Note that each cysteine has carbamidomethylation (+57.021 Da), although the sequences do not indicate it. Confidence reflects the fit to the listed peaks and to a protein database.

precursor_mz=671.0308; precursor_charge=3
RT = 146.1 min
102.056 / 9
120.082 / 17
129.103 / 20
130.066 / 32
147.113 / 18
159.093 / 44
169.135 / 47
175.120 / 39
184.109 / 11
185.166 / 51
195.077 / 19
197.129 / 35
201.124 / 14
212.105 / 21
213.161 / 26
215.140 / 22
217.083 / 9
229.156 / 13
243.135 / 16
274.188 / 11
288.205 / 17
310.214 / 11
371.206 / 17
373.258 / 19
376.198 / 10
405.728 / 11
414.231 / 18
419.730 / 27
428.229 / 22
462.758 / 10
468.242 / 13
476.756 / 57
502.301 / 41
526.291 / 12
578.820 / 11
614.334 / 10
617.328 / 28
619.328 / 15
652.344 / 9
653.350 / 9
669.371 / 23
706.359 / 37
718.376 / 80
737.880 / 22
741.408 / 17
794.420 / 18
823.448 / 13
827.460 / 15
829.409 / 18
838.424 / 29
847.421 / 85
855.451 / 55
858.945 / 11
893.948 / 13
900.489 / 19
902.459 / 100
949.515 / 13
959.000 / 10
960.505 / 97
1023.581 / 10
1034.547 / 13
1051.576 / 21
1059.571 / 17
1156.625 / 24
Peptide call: NPSTRLWPVLETDEVVR [0.99]
Chemical formula: C89H143N25O28; Precursor mass error: +8.5 ppm; Share of listed intensity explained: 69%; Bond coverage: 12 of 16; Protein's organism: Homo sapiens; Observed mass: 2010.071 Da
Interpreted peaks: 102.06 is imm(E) | 159.09 is imm(W) | 169.14 is int PV-28 | 175.12 is y_1 | 184.11 is a_2 | 185.17 is int VL-28 | 195.08 is b_2-17 | 197.13 is int PV | 212.11 is b_2 | 213.16 is int VL | 215.14 is int LE-28 | 217.08 is int TD | 243.14 is int LE | 274.19 is y_2 | 310.21 is int PVL | 373.26 is y_3 | 428.23 is b_7^2 | 468.24 is b_8-17^2 | 476.76 is b_8^2 | 502.30 is y_4 | 526.29 is b_9^2 | 578.82 is y_10^2 | 617.33 is y_5 | 652.34 is b_6-17 | 669.37 is b_6 | 718.38 is y_6 | 741.41 is int PSTRLW | 827.46 is a_7 | 829.41 is y_7-18 | 838.42 is b_7-17 | 847.42 is y_7 | 855.45 is b_7 | 900.49 is y_15^2 | 960.51 is y_8 | 1023.58 is a_9 | 1034.55 is b_9-17 | 1051.58 is b_9 | 1059.57 is y_9 | 1156.63 is y_10

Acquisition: Sample from Homo sapiens. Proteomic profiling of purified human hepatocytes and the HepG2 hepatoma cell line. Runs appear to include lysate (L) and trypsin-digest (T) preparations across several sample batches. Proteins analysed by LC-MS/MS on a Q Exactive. Experimental condition: method: Q Exactive, LC-MS/MS. The digest was prepared with trypsin. Precursors were fragmented using HCD.